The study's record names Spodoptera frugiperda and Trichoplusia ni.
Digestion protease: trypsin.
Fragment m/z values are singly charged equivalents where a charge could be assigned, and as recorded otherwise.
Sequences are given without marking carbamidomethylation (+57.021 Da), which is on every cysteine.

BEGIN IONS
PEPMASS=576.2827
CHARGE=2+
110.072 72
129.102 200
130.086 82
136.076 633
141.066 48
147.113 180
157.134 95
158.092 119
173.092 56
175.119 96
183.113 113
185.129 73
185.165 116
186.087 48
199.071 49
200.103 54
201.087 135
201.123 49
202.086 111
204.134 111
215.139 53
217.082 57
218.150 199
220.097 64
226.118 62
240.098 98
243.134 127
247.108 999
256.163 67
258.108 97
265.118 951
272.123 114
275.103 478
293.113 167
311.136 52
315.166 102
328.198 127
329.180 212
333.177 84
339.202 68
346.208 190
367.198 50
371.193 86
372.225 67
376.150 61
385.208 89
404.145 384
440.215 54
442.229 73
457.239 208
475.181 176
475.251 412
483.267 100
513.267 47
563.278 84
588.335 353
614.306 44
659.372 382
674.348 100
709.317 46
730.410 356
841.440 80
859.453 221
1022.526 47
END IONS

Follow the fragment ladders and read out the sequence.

At charge 2+, a precursor m/z of 576.2827 gives a neutral mass of 1150.551 Da.

y series, read from the C-terminus, starting from water plus a proton (19.018):
y1 147.113: +128.095 = K
y2 218.150: +71.037 = A
y3 346.208: +128.058 = Q
y4 475.251: +129.043 = E
y5 588.335: +113.084 = L/I
y6 659.372: +71.037 = A
y7 730.410: +71.038 = A
y8 859.453: +129.043 = E
Mass difference, last y ion to MH+: 292.11 = perhaps E + Y (order unknown)

Result: [292.11 Da]EAALEQAK, incomplete where a mass is shown. L = Leu or Ile.

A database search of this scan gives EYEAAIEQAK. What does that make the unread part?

The gap of 292.11 is EY, calculated 292.106.
Calculated mass 1150.551 Da; observed 1150.551 Da.

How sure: 99%
Fragment ions:
129.102 → y1-H2O
130.086 → y1-NH3
136.076 → imm. Y
147.113 → y1
157.134 → internal AI-CO
173.092 → internal EA-CO
185.129 → internal AI
200.103 → internal QA
201.087 → internal EA
201.123 → y2-NH3
215.139 → internal IE-CO
218.150 → y2
240.098 → internal EQ-H2O
243.134 → internal IE
256.163 → internal AAI
258.108 → internal EQ
265.118 → a2
272.123 → internal EAA
275.103 → b2-H2O
293.113 → b2
328.198 → y3-H2O
329.180 → y3-NH3
346.208 → y3
371.193 → internal IEQ
385.208 → internal EAAI
404.145 → b3-H2O
442.229 → internal AIEQ
457.239 → y4-H2O
475.181 → b4-H2O
475.251 → y4
588.335 → y5
659.372 → y6
730.410 → y7
841.440 → y8-H2O
859.453 → y8